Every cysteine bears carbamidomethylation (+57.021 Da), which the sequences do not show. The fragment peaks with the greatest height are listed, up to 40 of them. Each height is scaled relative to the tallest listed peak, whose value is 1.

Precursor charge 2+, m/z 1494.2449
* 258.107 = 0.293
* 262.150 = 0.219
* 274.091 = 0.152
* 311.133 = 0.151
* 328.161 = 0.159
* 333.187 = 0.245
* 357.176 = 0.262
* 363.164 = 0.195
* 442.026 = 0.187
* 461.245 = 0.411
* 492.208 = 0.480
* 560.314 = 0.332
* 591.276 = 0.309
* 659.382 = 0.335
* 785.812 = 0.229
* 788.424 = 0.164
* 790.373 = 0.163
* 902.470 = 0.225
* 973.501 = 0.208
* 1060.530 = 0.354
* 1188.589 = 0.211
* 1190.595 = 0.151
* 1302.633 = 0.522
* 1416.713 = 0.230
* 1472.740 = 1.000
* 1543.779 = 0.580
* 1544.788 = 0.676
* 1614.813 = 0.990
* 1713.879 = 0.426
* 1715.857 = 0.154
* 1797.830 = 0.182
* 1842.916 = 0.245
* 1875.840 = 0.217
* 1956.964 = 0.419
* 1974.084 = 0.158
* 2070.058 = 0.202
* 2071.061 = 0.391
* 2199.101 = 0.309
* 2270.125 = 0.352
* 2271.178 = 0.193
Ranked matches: {"SFQEVQAQLNEVAAGLNQSANEVVQASR": "99%"}
PTMs: none; Formula: C125H203N39O46; Precursor error: +0.3 ppm; Explained intensity: 80%; Bonds covered: 22 of 27; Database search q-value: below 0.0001; Source protein: Talin 1 (TLN1, A0A671YKR0); Protein's organism: Sparus aurata; Measured neutral mass: 2986.475 Da
Peak annotations: 262.150 = y2, 333.187 = y3, 461.245 = y4, 560.314 = y5, 659.382 = y6, 788.424 = y7, 902.470 = y8, 973.501 = y9, 1060.530 = y10, 1188.589 = y11, 1302.633 = y12, 1472.740 = y14, 1543.779 = y15, 1614.813 = y16, 1713.879 = y17, 1842.916 = y18, 1956.964 = y19, 2070.058 = y20, 363.164 = b3, 492.208 = b4, 591.276 = b5, 790.373 = b7, 1190.595 = y23-17(2+), 258.107 = int. QE, 328.161 = int. QAQ, 357.176 = int. QEV, 1544.788 = y15 isotope, 2071.061 = y20 isotope

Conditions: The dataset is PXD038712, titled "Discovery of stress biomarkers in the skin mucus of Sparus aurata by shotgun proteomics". The biological material was derived from Sparus aurata. Digestion: trypsin. The instrument used was Q Exactive.